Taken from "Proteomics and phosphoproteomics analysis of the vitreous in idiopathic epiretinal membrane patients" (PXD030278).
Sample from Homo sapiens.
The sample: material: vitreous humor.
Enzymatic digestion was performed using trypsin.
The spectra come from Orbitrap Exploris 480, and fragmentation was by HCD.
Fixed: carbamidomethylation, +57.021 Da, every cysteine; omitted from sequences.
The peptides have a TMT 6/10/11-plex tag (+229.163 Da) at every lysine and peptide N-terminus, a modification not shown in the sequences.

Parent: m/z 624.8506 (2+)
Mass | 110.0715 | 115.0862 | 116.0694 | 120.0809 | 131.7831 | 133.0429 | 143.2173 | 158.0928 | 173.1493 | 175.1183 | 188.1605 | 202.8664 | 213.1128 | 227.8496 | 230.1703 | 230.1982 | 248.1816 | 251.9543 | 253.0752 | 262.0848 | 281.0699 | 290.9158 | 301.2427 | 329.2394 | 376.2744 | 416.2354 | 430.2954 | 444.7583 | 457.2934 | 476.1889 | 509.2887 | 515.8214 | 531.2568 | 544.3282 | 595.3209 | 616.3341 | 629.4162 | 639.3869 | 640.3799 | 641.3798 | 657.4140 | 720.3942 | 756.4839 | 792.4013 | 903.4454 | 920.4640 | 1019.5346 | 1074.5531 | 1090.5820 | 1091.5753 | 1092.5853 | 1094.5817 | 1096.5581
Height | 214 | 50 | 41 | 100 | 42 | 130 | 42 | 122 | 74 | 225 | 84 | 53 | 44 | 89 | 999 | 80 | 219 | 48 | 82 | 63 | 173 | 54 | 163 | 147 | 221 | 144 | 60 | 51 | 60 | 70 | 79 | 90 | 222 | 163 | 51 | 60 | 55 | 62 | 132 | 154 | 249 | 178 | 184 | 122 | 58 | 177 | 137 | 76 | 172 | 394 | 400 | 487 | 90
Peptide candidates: {"VQSIVCTGR": "confident"}
Mods: only the fixed ones
Molecular formula: C49[13C]4H94N15[15N]O16S
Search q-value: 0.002
Protein: Pappalysin-2 (PAPPA2, Q9BXP8)
Protein's organism: Homo sapiens
Neutral mass: 1247.687 Da
Residues the ladder does not order: C6-G8
Assignments: 133.0429 [immonium C(cam)], 158.0928 [y1-NH3], 175.1183 [y1], 230.1703 [tag ion], 301.2427 [a1], 329.2394 [b1], 457.2934 [b2], 476.1889 [y4-NH3], 544.3282 [b3], 616.3341 [precursor-NH3++], 629.4162 [a4], 640.3799 [b4-NH3], 657.4140 [b4], 756.4839 [b5], 792.4013 [y7], 903.4454 [y8-NH3], 920.4640 [y8]